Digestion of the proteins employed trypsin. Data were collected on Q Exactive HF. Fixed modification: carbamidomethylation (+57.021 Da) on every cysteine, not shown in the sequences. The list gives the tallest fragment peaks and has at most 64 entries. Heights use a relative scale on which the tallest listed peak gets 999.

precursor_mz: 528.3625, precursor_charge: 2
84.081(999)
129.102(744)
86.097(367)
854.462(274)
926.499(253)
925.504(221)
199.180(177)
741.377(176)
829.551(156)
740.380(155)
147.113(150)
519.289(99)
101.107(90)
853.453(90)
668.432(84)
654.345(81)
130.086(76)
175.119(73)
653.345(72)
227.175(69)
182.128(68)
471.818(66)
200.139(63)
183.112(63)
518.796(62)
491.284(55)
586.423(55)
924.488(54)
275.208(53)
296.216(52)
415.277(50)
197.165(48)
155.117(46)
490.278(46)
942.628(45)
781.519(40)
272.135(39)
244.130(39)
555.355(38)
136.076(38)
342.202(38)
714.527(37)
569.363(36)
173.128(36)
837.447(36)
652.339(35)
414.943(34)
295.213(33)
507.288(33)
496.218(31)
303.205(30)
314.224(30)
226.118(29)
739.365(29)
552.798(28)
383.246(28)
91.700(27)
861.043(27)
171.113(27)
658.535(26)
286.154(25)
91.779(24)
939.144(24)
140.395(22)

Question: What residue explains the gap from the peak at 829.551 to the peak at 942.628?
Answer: With a residue mass of 113.084, leucine or isoleucine (L/I) matches the gap of 113.077.

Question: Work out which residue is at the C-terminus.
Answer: Lysine (K)

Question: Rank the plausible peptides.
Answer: ILDKVVIKK, near certain, 99%

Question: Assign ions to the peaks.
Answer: 84.081 (imm K-NH3), 86.097 (imm L/I), 101.107 (imm K), 129.102 (y1-H2O+), 130.086 (y1-NH3+), 147.113 (y1+), 199.180 (a2+), 227.175 (b2+), 275.208 (y2+), 342.202 (b3+), 415.277 (y7++), 471.818 (y8++), 569.363 (b5+), 586.423 (y5+), 668.432 (b6+), 714.527 (y6+), 781.519 (b7+), 829.551 (y7+), 942.628 (y8+)

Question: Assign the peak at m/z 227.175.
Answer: What appears at m/z 227.175 is b2+, namely the first 2 residues (IL), charge 1+.

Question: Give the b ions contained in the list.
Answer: b2, b3, b5, b6 and b7.